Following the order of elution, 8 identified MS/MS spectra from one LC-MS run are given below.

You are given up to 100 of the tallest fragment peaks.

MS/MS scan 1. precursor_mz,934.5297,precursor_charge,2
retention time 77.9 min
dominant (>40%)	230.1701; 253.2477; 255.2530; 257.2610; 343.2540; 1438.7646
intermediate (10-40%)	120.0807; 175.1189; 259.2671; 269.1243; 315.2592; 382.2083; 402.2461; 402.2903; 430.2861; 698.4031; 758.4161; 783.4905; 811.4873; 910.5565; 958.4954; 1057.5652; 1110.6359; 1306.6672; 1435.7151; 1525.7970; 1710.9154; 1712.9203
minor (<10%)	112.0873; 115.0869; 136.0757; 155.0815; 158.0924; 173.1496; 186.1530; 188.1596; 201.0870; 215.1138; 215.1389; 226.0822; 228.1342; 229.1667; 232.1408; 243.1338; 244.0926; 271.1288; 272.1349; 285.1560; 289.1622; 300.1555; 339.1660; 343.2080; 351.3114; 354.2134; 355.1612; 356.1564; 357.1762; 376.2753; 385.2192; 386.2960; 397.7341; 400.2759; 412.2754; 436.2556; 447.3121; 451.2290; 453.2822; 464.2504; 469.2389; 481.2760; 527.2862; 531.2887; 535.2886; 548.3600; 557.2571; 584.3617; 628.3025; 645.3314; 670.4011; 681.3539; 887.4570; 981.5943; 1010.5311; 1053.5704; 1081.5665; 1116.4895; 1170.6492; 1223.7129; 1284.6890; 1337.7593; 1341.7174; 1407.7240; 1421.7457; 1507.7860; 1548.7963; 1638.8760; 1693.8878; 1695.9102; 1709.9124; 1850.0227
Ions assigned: 230.1701 (cleaved tag), 343.2540 (b1), 1438.7646 (y14), 430.2861 (b2), 315.2592 (a1), 811.4873 (b6), 698.4031 (b5), 1525.7970 (y15), 758.4161 (y7), 402.2461 (y4), 910.5565 (b7), 402.2903 (a2), 958.4954 (y9), 1057.5652 (y10), 269.1243 (PGN internal), 175.1189 (y1), 382.2083 (PGNL internal), 783.4905 (a6), 1110.6359 (b9), 158.0924 (y1-NH3), 1170.6492 (y11), 272.1349 (y3-NH3), 357.1762 (ELN internal), 289.1622 (y3), 1341.7174 (y13), 244.0926 (NE internal), 628.3025 (y6-NH3), 981.5943 (b8), 887.4570 (y8), 481.2760 (PGNLV internal), 412.2754 (b2-H2O), 228.1342 (NL internal), 645.3314 (y6), 1421.7457 (y14-NH3), 1507.7860 (y15-H2O), 385.2192 (y4-NH3), 112.0873 (immonium R-NH3), 232.1408 (y2), 531.2887 (y5), 201.0870 (AE internal), 584.3617 (b4), 1284.6890 (y12), 339.1660 (ELN-H2O internal), 356.1564 (SPGN internal), 155.0815 (PG internal), 1223.7129 (b10), 226.0822 (NE-H2O internal), 1337.7593 (b11), 285.1560 (GNL internal), 215.1389 (EL-CO internal), 300.1555 (VAE internal), 215.1138 (y2-NH3), 243.1338 (EL internal)
Plausible peptides:
1. [TMT6plex]-LSPGNLVAELNEIGGR: high
Modified residues: a TMT 6/10/11-plex tag on the N-terminus
Share of listed intensity explained: 58%
Bonds covered: 15 of 15
Protein match: argininosuccinate synthase (KIW84_054050, A0A9D4WWL8)

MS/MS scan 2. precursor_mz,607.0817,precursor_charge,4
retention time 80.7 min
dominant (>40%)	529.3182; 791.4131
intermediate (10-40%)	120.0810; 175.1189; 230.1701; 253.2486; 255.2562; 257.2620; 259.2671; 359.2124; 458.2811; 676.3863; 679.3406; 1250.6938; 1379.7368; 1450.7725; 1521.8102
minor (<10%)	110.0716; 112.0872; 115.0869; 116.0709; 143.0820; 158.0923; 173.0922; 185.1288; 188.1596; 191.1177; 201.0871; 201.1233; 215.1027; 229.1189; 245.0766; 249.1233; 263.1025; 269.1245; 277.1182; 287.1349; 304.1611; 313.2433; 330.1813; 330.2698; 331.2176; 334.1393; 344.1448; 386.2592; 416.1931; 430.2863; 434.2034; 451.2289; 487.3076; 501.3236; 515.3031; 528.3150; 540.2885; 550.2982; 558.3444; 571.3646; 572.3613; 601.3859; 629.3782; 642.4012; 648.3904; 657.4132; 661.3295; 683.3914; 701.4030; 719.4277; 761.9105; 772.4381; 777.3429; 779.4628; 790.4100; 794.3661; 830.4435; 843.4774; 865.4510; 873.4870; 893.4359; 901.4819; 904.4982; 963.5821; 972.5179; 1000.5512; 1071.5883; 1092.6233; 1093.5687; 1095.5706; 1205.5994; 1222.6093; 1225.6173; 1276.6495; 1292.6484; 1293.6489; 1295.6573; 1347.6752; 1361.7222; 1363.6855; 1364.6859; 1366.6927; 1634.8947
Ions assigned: 791.4131 (b5), 529.3182 (b3), 120.0810 (immonium F), 458.2811 (b2), 1521.8102 (y11), 1450.7725 (y10), 230.1701 (cleaved tag), 359.2124 (b1), 679.3406 (y5), 175.1189 (y1), 676.3863 (b4), 1250.6938 (y8), 1379.7368 (y9), 794.3661 (y6), 550.2982 (y4), 263.1025 (FD internal), 558.3444 (AEK[TMT6plex] internal), 430.2863 (a2), 487.3076 (EK[TMT6plex] internal), 331.2176 (a1), 201.1233 (DI-CO internal), 893.4359 (y7), 701.4030 (EK[TMT6plex]VD internal), 451.2289 (y3), 904.4982 (b6), 501.3236 (a3), 434.2034 (y3-NH3), 1634.8947 (y12), 629.3782 (AAEK[TMT6plex] internal), 245.0766 (DE internal), 277.1182 (FE internal), 1361.7222 (y9-H2O), 648.3904 (a4), 572.3613 (K[TMT6plex]VD internal), 344.1448 (VDE internal), 661.3295 (y5-H2O), 229.1189 (DI internal), 249.1233 (FE-CO internal), 115.0869 (AA-CO internal), 287.1349 (y2-NH3), 158.0923 (y1-NH3), 304.1611 (y2), 143.0820 (AA internal), 201.0871 (AE internal), 185.1288 (IA internal), 215.1027 (VD internal), 657.4132 (AEK[TMT6plex]V internal), 334.1393 (AFD internal), 173.0922 (AE-CO internal), 777.3429 (y6-NH3), 112.0872 (immonium R-NH3)
Plausible peptides:
1. [TMT6plex]-EVAFDIAAEK[TMT6plex]VDEVFER: high
Modified residues: a TMT 6/10/11-plex tag on the N-terminus and a TMT 6/10/11-plex tag on K10
Share of listed intensity explained: 75%
Bonds covered: 16 of 16
Protein match: p54 protein (p54, O49927)
Probably mixed in: [TMT6plex]-VEIAHIAELIELPIDHVER/4 at m/z 607.10, with 540.2885 (y4), 571.3646 (b3), 642.4012 (b4), 779.4628 (b5), 865.4510 (y7), 963.5821 (b7), 1092.6233 (b8)

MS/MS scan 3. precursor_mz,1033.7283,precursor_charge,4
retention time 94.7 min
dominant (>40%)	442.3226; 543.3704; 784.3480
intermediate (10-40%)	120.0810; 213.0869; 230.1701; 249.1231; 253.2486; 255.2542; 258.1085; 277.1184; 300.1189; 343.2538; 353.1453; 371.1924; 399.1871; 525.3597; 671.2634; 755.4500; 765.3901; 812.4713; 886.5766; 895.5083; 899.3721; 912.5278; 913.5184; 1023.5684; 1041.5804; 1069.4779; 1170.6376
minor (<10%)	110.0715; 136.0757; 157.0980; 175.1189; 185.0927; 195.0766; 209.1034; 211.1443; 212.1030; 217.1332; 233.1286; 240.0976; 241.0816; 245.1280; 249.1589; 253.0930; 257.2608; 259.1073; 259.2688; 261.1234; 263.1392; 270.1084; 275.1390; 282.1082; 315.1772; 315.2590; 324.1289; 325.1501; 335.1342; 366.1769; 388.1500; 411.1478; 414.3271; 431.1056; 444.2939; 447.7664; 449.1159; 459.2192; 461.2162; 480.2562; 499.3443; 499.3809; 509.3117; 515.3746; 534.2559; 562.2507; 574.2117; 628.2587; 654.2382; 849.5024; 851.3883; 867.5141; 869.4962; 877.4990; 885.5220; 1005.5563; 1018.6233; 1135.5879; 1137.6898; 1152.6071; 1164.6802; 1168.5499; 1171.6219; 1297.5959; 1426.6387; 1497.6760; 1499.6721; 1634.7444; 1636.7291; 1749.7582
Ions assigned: 543.3704 (b3), 784.3480 (y6), 442.3226 (b2), 755.4500 (b5), 120.0810 (immonium F), 300.1189 (PSD internal), 671.2634 (y5), 812.4713 (b6), 895.5083 (b7-H2O), 913.5184 (b7), 343.2538 (b1), 1069.4779 (y9), 230.1701 (cleaved tag), 399.1871 (PSDV internal), 258.1085 (QE internal), 277.1184 (EF internal), 249.1231 (EF-CO internal), 525.3597 (b3-H2O), 1023.5684 (b8-H2O), 213.0869 (PD internal), 899.3721 (y7), 1041.5804 (b8), 1497.6760 (y13), 315.2590 (a1), 1426.6387 (y12), 562.2507 (PSDVY internal), 282.1082 (PSD-H2O internal), 449.1159 (C[+45.9877]PSD internal), 175.1189 (y1), 1634.7444 (y14), 110.0715 (immonium H), 1168.5499 (y10), 1152.6071 (b9-H2O), 136.0757 (immonium Y), 270.1084 (PDG internal), 1749.7582 (y15), 654.2382 (y5-NH3), 1297.5959 (y11), 185.0927 (PS internal), 515.3746 (a3), 885.5220 (a7), 233.1286 (PY-CO internal), 240.0976 (QE-H2O internal), 259.1073 (EF-H2O internal), 414.3271 (a2), 253.0930 (DH internal), 209.1034 (HA internal), 324.1289 (DHA internal), 366.1769 (LDH internal), 211.1443 (LP internal), 574.2117 (y4), 263.1392 (VY internal), 261.1234 (PY internal), 157.0980 (VG internal), 411.1478 (y3), 628.2587 (PDGTQE internal)
Plausible peptides:
1. [+229.1629]-LVTPDGTQEFEC[+45.9877]PSDVYILDHAEEVGIDLPYSC[+45.9877]R: fairly high

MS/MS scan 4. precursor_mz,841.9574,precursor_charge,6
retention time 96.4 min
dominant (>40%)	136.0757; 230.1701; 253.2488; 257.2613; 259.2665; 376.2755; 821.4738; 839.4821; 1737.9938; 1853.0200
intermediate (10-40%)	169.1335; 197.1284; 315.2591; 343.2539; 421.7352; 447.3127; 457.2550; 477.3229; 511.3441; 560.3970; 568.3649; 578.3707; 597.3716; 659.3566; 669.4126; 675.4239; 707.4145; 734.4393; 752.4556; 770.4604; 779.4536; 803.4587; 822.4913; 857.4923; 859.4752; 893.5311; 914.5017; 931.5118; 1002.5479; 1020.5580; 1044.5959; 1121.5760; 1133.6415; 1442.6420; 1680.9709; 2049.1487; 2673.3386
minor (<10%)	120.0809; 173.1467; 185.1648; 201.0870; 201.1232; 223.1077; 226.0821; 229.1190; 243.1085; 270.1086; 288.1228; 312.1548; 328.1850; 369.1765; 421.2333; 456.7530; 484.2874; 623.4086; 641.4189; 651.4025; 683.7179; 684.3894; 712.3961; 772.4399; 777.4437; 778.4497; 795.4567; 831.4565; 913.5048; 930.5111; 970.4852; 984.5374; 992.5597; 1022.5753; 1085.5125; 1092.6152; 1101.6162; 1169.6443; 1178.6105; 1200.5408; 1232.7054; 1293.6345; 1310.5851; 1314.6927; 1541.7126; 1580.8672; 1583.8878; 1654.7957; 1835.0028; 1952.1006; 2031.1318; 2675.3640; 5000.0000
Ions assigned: 1737.9938 (y12), 230.1701 (cleaved tag), 839.4821 (b7-H2O), 136.0757 (immonium Y), 376.2755 (y1), 343.2539 (b1), 447.3127 (y2), 1020.5580 (b8), 169.1335 (PV-CO internal), 857.4923 (b7), 560.3970 (y3), 1680.9709 (y11), 669.4126 (b5), 1002.5479 (b8-H2O), 568.3649 (b4), 752.4556 (b6-H2O), 675.4239 (y4), 511.3441 (b3), 1133.6415 (b9), 893.5311 (y6), 822.4913 (y5), 197.1284 (PV internal), 315.2591 (a1), 770.4604 (b6), 651.4025 (b5-H2O), 1169.6443 (y8), 201.1232 (DL-CO internal), 229.1190 (DL internal), 1835.0028 (y13-NH3), 641.4189 (a5), 243.1085 (NQ internal), 992.5597 (a8), 328.1850 (LVD internal), 120.0809 (immonium F), 1232.7054 (b10), 2031.1318 (y15-NH3), 1022.5753 (y7), 201.0870 (EA internal), 484.2874 (RLVD internal)
Plausible peptides:
1. [TMT6plex]-LPAGTTSYLVNQDDEEDLRLVDLVIPVNGPGK[TMT6plex]FEAFDLAK[TMT6plex]: fairly high
Modified residues: a TMT 6/10/11-plex tag on the N-terminus, a TMT 6/10/11-plex tag on K32 and a TMT 6/10/11-plex tag on K40
Share of listed intensity explained: 53%
Bonds covered: 19 of 39

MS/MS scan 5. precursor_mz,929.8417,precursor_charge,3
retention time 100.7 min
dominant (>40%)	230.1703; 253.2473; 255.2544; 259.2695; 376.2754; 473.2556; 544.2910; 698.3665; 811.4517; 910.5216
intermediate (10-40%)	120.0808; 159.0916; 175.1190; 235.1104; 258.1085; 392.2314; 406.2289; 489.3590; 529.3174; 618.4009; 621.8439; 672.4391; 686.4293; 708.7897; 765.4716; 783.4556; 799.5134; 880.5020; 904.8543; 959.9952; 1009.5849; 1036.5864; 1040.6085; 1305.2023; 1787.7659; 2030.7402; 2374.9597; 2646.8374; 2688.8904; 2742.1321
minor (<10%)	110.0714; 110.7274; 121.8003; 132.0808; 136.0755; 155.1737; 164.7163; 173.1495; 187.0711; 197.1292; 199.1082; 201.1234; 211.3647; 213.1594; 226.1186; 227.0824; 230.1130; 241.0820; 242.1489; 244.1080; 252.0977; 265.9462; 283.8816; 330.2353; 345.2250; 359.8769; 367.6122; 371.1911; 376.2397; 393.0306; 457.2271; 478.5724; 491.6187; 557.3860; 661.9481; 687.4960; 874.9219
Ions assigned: 811.4517 (b6), 910.5216 (b7), 376.2754 (y1), 698.3665 (b5), 230.1703 (cleaved tag), 473.2556 (b2), 544.2910 (b3), 159.0916 (immonium W), 489.3590 (y2), 1036.5864 (y7), 120.0808 (immonium F), 783.4556 (a6), 1009.5849 (b8), 765.4716 (y4), 880.5020 (y5), 618.4009 (y3), 258.1085 (QE internal), 371.1911 (LQE internal), 213.1594 (IV internal), 226.1186 (APG internal), 242.1489 (LQ internal), 244.1080 (WG internal), 330.2353 (a1), 187.0711 (DA internal), 230.1130 (QE-CO internal)
Plausible peptides:
1. [TMT6plex]-QDAPGIVVLQEWWGVDFEIK[TMT6plex]: high
Modified residues: a TMT 6/10/11-plex tag on the N-terminus and a TMT 6/10/11-plex tag on K20
Share of listed intensity explained: 52%
Bonds covered: 12 of 19
Protein match: Dienelactone hydrolase domain-containing protein (KIW84_075466, A0A9D4VWR4)

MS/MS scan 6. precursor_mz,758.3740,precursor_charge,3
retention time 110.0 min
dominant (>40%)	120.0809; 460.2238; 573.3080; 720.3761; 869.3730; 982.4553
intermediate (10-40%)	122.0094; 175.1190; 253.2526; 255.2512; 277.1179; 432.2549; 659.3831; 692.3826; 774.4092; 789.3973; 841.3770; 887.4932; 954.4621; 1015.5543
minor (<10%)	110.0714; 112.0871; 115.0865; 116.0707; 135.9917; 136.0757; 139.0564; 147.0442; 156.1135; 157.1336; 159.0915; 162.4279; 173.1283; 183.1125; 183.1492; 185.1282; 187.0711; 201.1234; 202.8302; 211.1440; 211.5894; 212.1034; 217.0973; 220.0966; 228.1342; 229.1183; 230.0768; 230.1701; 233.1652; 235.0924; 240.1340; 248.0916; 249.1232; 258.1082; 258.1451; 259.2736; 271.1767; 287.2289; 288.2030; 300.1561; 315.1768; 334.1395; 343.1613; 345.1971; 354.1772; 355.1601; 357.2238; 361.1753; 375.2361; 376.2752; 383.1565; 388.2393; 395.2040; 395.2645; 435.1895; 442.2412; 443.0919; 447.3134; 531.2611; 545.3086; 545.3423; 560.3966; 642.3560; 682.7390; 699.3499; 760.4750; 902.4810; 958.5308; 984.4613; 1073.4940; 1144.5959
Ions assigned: 869.3730 (b5), 720.3761 (b4), 120.0809 (immonium F), 460.2238 (b2), 573.3080 (b3), 982.4553 (b6), 659.3831 (y6), 1015.5543 (y10), 774.4092 (y7), 841.3770 (a5), 175.1190 (y1), 887.4932 (y8), 432.2549 (y4), 954.4621 (a6), 277.1179 (FE internal), 692.3826 (a4), 334.1395 (FEG internal), 230.1701 (cleaved tag), 545.3423 (y5), 1144.5959 (y11), 958.5308 (y9), 642.3560 (y6-NH3), 249.1232 (FE-CO internal), 345.1971 (b1), 343.1613 (LDN internal), 271.1767 (y2-NH3), 230.0768 (DN internal), 545.3086 (a3), 288.2030 (y2), 258.1082 (EGA internal), 201.1234 (SL internal), 157.1336 (AL-CO internal), 240.1340 (LGS-H2O internal), 229.1183 (DI internal), 228.1342 (NL internal), 375.2361 (y3), 185.1282 (AL internal), 357.2238 (y3-H2O), 258.1451 (LGS internal), 183.1125 (SL-H2O internal), 173.1283 (SL-CO internal), 300.1561 (ALD internal), 112.0871 (immonium R-NH3), 187.0711 (EG internal)
Plausible peptides:
1. [+229.1629]-DDIFC[+45.9877]LFEGALDNLGSLR: fairly high
Protein match: DUF3700 domain-containing protein (KIW84_014940, A0A9D5BPE0)

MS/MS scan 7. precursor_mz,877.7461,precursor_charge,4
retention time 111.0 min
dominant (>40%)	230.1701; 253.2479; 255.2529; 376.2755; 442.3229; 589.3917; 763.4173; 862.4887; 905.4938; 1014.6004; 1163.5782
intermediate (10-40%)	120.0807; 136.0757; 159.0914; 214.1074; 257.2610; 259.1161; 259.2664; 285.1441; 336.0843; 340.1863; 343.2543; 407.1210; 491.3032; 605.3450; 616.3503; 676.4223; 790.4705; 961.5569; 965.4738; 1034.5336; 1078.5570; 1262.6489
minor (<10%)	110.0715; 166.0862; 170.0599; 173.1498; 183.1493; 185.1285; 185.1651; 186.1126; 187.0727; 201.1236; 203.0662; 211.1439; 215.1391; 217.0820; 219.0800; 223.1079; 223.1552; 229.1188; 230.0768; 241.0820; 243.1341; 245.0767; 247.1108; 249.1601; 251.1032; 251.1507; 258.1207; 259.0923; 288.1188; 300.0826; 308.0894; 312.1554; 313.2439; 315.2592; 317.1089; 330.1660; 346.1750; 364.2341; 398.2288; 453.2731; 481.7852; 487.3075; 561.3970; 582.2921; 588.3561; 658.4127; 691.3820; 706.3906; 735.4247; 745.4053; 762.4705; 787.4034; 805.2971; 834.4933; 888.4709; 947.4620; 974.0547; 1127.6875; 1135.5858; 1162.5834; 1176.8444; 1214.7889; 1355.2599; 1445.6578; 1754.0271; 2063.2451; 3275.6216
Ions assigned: 763.4173 (b5), 376.2755 (y1), 230.1701 (cleaved tag), 862.4887 (b6), 1014.6004 (y7), 616.3503 (b4), 120.0807 (immonium F), 491.3032 (y2), 961.5569 (b7), 340.1863 (EPL internal), 364.2341 (LLH internal), 735.4247 (a5), 745.4053 (b5-H2O), 110.0715 (immonium H), 834.4933 (a6), 487.3075 (b3), 453.2731 (PLEI internal), 691.3820 (y4), 588.3561 (a4), 1127.6875 (y8), 330.1660 (ISE internal), 312.1554 (ISE-H2O internal)
Plausible peptides:
1. [TMT6plex]-GISEFVVM[Oxidation]AADAEPLEILLHLPLLAEDK[TMT6plex]: fairly high
Modified residues: a TMT 6/10/11-plex tag on the N-terminus, oxidation on M8 and a TMT 6/10/11-plex tag on K28
Share of listed intensity explained: 33%
Bonds covered: 10 of 27

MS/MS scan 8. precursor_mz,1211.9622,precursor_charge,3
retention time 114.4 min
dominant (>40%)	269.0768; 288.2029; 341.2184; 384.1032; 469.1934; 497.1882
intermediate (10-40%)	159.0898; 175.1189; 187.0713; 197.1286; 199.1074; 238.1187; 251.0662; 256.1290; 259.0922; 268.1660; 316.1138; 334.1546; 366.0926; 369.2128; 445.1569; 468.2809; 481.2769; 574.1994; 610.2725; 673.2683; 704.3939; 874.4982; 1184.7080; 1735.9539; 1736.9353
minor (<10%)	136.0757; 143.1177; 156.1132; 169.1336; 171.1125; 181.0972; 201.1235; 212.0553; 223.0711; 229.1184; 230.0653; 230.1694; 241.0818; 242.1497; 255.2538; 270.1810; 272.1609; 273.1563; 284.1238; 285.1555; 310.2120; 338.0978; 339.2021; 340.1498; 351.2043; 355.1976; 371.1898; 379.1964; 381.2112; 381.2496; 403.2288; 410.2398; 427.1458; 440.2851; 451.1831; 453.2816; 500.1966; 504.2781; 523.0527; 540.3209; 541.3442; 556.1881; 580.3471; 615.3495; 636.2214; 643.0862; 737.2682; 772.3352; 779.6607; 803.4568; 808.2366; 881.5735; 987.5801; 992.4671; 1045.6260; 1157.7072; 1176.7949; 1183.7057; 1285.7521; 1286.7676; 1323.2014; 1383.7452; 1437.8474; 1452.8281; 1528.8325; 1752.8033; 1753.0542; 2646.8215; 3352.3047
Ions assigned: 288.2029 (y2), 341.2184 (QLV internal), 175.1189 (y1), 574.1994 (b5), 445.1569 (b4), 316.1138 (b3), 673.2683 (b6), 187.0713 (b2), 268.1660 (PVA internal), 481.2769 (PVAAAA internal), 410.2398 (PVAAA internal), 1452.8281 (y13-CH4SO), 339.2021 (PVAA internal), 427.1458 (b4-H2O), 381.2496 (AVIP internal), 556.1881 (b5-H2O), 242.1497 (VAA internal), 772.3352 (b7), 310.2120 (VIP internal), 270.1810 (VVA internal), 1157.7072 (y10), 284.1238 (PGE internal), 371.1898 (AAVE internal), 285.1555 (AAAA internal)
Plausible peptides:
1. [Acetyl]-SGEEEVVAAVEPVAAAAVIPGEPM[Oxidation]DIMTALQLVLR: fairly high
Modified residues: acetylation on the N-terminus and oxidation on M24
Share of listed intensity explained: 30%
Bonds covered: 9 of 34
Protein match: 40S ribosomal protein S12 (KIW84_025165, A0A9D4YIF1)

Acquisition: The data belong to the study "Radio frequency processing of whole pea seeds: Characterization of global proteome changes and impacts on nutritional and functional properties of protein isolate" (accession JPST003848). Sample organism: Lathyrus oleraceus subsp. oleraceus. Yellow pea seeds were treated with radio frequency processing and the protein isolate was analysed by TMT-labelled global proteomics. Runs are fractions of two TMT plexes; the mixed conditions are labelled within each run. The sample: material: seed protein isolate. The protease here was trypsin. MS instrument: Q Exactive.